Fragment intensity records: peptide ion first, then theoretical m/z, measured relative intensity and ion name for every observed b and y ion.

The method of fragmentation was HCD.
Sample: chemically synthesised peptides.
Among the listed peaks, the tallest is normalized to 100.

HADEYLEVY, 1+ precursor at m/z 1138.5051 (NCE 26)
- 209.10, 11 <b2>
- 324.13, 9 <b3>
- 453.17, 20 <b4>
- 616.24, 39 <b5>
- 729.32, 51 <b6>
- 858.36, 88 <b7>
- 957.43, 100 <b8>

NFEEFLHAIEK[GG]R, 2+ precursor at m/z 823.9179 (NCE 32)
- 175.12, 14 <y1>
- 262.12, 26 <b2>
- 391.16, 25 <b3>
- 417.26, 19 <y2>
- 434.24, 12 <y6(2+)>
- 520.20, 22 <b4>
- 546.30, 14 <y3>
- 564.32, 8 <y8(2+)>
- 628.84, 12 <y9(2+)>
- 659.38, 25 <y4>
- 693.36, 16 <y10(2+)>
- 730.42, 59 <y5>
- 766.90, 18 <y11(2+)>
- 867.48, 100 <y6>
- 917.42, 13 <b7>
- 980.56, 42 <y7>
- 988.45, 8 <b8>
- 1127.63, 30 <y8>
- 1256.67, 18 <y9>
- 1385.72, 16 <y10>

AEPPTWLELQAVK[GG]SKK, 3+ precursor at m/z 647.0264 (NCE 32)
- 147.11, 13 <y1>
- 201.09, 21 <b2>
- 275.21, 7 <y2>
- 352.23, 4 <y5(2+)>
- 362.24, 14 <y3>
- 387.75, 4 <y6(2+)>
- 451.77, 4 <y7(2+)>
- 508.32, 4 <y8(2+)>
- 572.84, 2 <y9(2+)>
- 604.38, 21 <y4>
- 629.38, 3 <y10(2+)>
- 703.45, 19 <y5>
- 722.42, 10 <y11(2+)>
- 772.94, 10 <y12(2+)>
- 774.48, 31 <y6>
- 789.42, 8 <b13(2+)>
- 821.47, 41 <y13(2+)>
- 870.00, 100 <y14(2+)>
- 896.98, 14 <b15(2+)>
- 902.54, 16 <y7>
- 1015.63, 7 <y8>
- 1037.53, 4 <b9>
- 1144.67, 7 <y9>
- 1257.75, 3 <y10>

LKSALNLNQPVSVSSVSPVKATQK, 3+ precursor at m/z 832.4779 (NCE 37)
- 147.11, 18 <y1>
- 242.19, 35 <b2>
- 275.17, 10 <y2>
- 329.22, 11 <b3>
- 337.71, 2 <y6(2+)>
- 376.22, 30 <y3>
- 386.24, 15 <y7(2+)>
- 400.26, 19 <b4>
- 427.76, 10 <b8(2+)>
- 429.76, 20 <y8(2+)>
- 447.26, 53 <y4>
- 479.29, 10 <y9(2+)>
- 491.79, 20 <b9(2+)>
- 513.34, 21 <b5>
- 522.81, 3 <y10(2+)>
- 540.31, 10 <b10(2+)>
- 566.32, 17 <y11(2+)>
- 575.35, 74 <y5>
- 615.86, 4 <y12(2+)>
- 627.38, 27 <b6>
- 633.36, 4 <b12(2+)>
- 659.37, 7 <y13(2+)>
- 674.42, 12 <y6>
- 740.47, 23 <b7>
- 757.43, 11 <y15(2+)>
- 771.47, 100 <y7>
- 819.46, 3 <b16(2+)>
- 821.46, 3 <y16(2+)>
- 854.51, 25 <b8>
- 858.50, 84 <y8>
- 878.48, 3 <y17(2+)>
- 957.57, 23 <y9>
- 982.57, 56 <b9>
- 1044.60, 30 <y10>
- 1079.62, 2 <b10>
- 1131.64, 60 <y11>
- 1178.69, 7 <b11>
- 1191.67, 2 <y23(2+)>
- 1230.71, 14 <y12>
- 1265.72, 3 <b12>
- 1317.74, 40 <y13>
- 1416.81, 6 <y14>
- 1513.86, 22 <y15>

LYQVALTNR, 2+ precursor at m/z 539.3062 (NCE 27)
- 175.12, 2 <y1>
- 277.15, 29 <b2>
- 287.67, 2 <y5(2+)>
- 289.16, 6 <y2>
- 390.21, 29 <y3>
- 401.23, 14 <y7(2+)>
- 405.21, 45 <b3>
- 482.76, 9 <y8(2+)>
- 503.29, 34 <y4>
- 504.28, 12 <b4>
- 574.33, 93 <y5>
- 575.32, 15 <b5>
- 673.40, 91 <y6>
- 801.46, 100 <y7>
- 964.52, 10 <y8>

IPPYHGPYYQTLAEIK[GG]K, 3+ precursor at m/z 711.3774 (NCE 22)
- 147.11, 10 <y1>
- 211.14, 25 <b2>
- 389.25, 8 <y2>
- 408.25, 4 <y6(2+)>
- 458.78, 7 <y7(2+)>
- 502.33, 7 <y3>
- 608.79, 18 <b10(2+)>
- 631.38, 19 <y4>
- 659.32, 31 <b11(2+)>
- 715.86, 14 <b12(2+)>
- 751.38, 13 <b13(2+)>
- 762.91, 7 <y12(2+)>
- 815.50, 21 <y6>
- 815.90, 7 <b14(2+)>
- 872.44, 6 <b15(2+)>
- 916.55, 26 <y7>
- 961.49, 100 <y15(2+)>
- 1010.02, 23 <y16(2+)>
- 1044.60, 6 <y8>
- 1088.52, 9 <b9>

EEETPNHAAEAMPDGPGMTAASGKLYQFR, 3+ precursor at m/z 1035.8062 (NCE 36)
- 175.12, 38 <y1>
- 259.09, 15 <b2>
- 322.19, 13 <y2>
- 450.25, 13 <y3>
- 613.31, 40 <y4>
- 726.39, 57 <y5>
- 763.89, 13 <y14(2+)>
- 792.40, 19 <y15(2+)>
- 837.34, 33 <b7>
- 854.49, 26 <y6>
- 898.44, 20 <y17(2+)>
- 908.37, 33 <b8>
- 911.51, 37 <y7>
- 979.41, 18 <b9>
- 998.54, 85 <y8>
- 1069.58, 100 <y9>
- 1108.45, 47 <b10>
- 1140.62, 93 <y10>
- 1179.49, 60 <b11>
- 1241.66, 100 <y11>
- 1310.53, 45 <b12>
- 1372.70, 18 <y12>
- 1429.73, 24 <y13>
- 1526.78, 12 <y14>
- 1583.80, 24 <y15>
- 1698.83, 17 <y16>

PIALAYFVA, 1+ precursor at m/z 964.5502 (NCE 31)
- 189.12, 2 <y2>
- 211.14, 28 <b2>
- 282.18, 100 <b3>
- 336.19, 2 <y3>
- 395.27, 56 <b4>
- 466.30, 64 <b5>
- 629.37, 42 <b6>
- 776.43, 18 <b7>
- 875.50, 4 <b8>

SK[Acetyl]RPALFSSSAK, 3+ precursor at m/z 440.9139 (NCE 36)
- 147.11, 35 <y1>
- 207.63, 17 <b3(2+)>
- 218.15, 32 <y2>
- 256.15, 6 <b4(2+)>
- 258.14, 13 <b2>
- 291.67, 22 <b5(2+)>
- 305.18, 33 <y3>
- 313.66, 2 <y6(2+)>
- 348.21, 6 <b6(2+)>
- 392.21, 36 <y4>
- 414.25, 58 <b3>
- 421.75, 3 <b7(2+)>
- 479.25, 83 <y5>
- 511.30, 5 <b4>
- 532.30, 9 <y10(2+)>
- 582.34, 100 <b5>
- 617.35, 4 <y11(2+)>
- 626.31, 54 <y6>
- 695.42, 65 <b6>
- 739.40, 7 <y7>
- 810.44, 3 <y8>
- 842.49, 6 <b7>
- 929.52, 1 <b8>

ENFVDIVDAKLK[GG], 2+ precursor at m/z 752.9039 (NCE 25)
- 244.09, 23 <b2>
- 261.16, 19 <y1>
- 374.24, 13 <y2>
- 391.16, 55 <b3>
- 490.23, 17 <b4>
- 502.33, 15 <y3>
- 573.37, 24 <y4>
- 605.26, 18 <b5>
- 631.36, 9 <y10(2+)>
- 688.40, 67 <y5>
- 718.34, 19 <b6>
- 787.47, 93 <y6>
- 817.41, 9 <b7>
- 900.55, 34 <y7>
- 932.44, 4 <b8>
- 1003.47, 5 <b9>
- 1015.58, 100 <y8>
- 1114.65, 35 <y9>
- 1131.57, 5 <b10>
- 1244.65, 11 <b11>
- 1261.72, 12 <y10>

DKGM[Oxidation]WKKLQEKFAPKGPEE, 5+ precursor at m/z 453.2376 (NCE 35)
- 148.06, 100 <y1>
- 244.13, 10 <b2>
- 301.15, 3 <b3>
- 328.67, 5 <y6(2+)>
- 374.16, 2 <y3>
- 431.18, 3 <y4>
- 445.73, 4 <b7(2+)>
- 448.19, 3 <b4>
- 458.24, 4 <y12(3+)>
- 463.58, 11 <b11(3+)>
- 500.94, 2 <y13(3+)>
- 502.27, 6 <b8(2+)>
- 512.61, 7 <b12(3+)>
- 536.29, 18 <b13(3+)>
- 543.64, 3 <y14(3+)>
- 566.30, 4 <b9(2+)>
- 568.64, 9 <b14(3+)>
- 611.33, 4 <b15(3+)>
- 630.34, 7 <b16(3+)>
- 630.82, 6 <b10(2+)>
- 656.33, 9 <y6>
- 694.87, 7 <b11(2+)>
- 762.36, 2 <b6>
- 768.41, 2 <b12(2+)>
- 803.92, 10 <b13(2+)>